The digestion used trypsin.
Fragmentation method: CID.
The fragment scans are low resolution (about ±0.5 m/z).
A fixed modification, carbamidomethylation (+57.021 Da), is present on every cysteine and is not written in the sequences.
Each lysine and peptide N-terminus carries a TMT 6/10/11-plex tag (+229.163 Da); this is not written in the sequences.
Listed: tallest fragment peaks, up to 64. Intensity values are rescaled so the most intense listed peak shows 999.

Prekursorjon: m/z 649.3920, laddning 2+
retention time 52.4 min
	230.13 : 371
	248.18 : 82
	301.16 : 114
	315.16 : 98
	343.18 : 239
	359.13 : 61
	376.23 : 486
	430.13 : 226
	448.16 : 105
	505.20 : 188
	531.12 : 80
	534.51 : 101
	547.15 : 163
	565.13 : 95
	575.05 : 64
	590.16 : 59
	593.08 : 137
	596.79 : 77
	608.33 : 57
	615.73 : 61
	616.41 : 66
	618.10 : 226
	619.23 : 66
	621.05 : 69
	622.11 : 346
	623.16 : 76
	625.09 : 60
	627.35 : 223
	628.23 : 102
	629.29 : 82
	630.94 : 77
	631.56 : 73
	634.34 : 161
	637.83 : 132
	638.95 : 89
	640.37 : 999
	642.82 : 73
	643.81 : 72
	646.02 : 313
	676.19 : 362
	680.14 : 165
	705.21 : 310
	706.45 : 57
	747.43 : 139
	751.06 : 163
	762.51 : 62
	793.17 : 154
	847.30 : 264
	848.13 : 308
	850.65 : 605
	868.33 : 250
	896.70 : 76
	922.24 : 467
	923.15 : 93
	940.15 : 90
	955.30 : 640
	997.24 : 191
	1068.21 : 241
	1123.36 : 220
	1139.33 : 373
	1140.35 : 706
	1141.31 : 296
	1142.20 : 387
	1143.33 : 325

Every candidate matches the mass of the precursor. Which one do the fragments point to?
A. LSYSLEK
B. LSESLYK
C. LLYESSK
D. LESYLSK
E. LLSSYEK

Answer: A, LSYSLEK.

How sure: high
Peak assignments: 376.23 [y1]; 505.20 [y2]; 618.10 [y3]; 705.21 [y4]; 868.33 [y5]; 955.30 [y6]; 343.18 [b1]; 430.13 [b2]; 593.08 [b3]; 680.14 [b4]; 793.17 [b5]; 922.24 [b6]; 359.13 [y1-NH3]; 575.05 [b3-H2O]; 315.16 [a1]; 565.13 [a3]; 640.37 [precursor-H2O++]; 619.23 [y3 iso1]; 923.15 [b6 iso1]